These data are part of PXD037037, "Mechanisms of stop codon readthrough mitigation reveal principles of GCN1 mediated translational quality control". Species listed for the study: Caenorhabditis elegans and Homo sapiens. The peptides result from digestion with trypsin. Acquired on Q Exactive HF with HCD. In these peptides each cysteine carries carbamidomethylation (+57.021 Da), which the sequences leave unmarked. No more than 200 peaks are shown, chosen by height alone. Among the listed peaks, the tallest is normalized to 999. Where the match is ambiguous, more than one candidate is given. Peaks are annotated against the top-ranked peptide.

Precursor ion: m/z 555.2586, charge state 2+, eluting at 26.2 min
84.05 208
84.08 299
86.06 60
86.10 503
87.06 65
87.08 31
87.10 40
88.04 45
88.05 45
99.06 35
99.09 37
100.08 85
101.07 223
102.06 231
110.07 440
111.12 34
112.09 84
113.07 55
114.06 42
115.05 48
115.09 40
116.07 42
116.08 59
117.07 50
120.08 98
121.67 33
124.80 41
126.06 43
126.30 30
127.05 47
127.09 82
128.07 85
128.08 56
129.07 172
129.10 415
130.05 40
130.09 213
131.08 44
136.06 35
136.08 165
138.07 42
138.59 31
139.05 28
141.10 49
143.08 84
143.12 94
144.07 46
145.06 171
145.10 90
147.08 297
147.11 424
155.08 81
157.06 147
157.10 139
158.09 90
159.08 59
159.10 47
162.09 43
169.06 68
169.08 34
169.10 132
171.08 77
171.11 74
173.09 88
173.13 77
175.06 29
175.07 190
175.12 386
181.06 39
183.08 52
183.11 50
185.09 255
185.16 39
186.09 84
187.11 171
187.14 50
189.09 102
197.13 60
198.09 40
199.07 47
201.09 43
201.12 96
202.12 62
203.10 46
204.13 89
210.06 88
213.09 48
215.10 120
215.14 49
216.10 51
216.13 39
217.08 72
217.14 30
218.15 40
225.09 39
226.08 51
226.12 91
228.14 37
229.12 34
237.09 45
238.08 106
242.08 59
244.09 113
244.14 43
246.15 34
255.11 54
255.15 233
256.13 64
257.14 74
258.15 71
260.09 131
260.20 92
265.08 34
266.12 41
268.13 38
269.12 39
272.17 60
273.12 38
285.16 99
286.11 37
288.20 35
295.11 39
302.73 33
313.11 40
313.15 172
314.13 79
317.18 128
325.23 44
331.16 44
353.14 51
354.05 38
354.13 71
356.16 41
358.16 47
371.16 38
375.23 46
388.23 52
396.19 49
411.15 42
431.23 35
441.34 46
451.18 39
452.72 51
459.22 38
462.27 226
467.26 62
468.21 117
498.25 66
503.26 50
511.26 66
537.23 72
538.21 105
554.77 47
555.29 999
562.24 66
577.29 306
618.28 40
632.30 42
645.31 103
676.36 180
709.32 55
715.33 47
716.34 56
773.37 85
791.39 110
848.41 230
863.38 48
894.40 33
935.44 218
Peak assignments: y1 +R 175.12 | y2 +I 288.20 | y3 +S 375.23 | y4 +S 462.27 | y5 +D 577.29 | y6 +V 676.36 | y7 +D 791.39 | y8 +G 848.41 | y9 +S 935.44 | b2 +SS 175.07 | y1-NH3 158.09 | y9-H2O++ 459.22 | b2-H2O 157.06 | b3-H2O 244.09 | a2 147.08 | internal SGD-H2O 242.08 | internal SGD 260.09 | Imm-L/I 86.10 | Imm-D 88.04 | Imm-R-NH3 112.09 | Imm-L/I M+1 87.10
Peptide: SSSGDVDSSIR
Conf.: 0.99
Also possible: n/a
Calculated mass: 1108.4996 Da
Error: +2.7 ppm
Share of listed intensity explained: 22%
Precursor neutral mass: 1108.503 Da
Residues the ladder does not order: none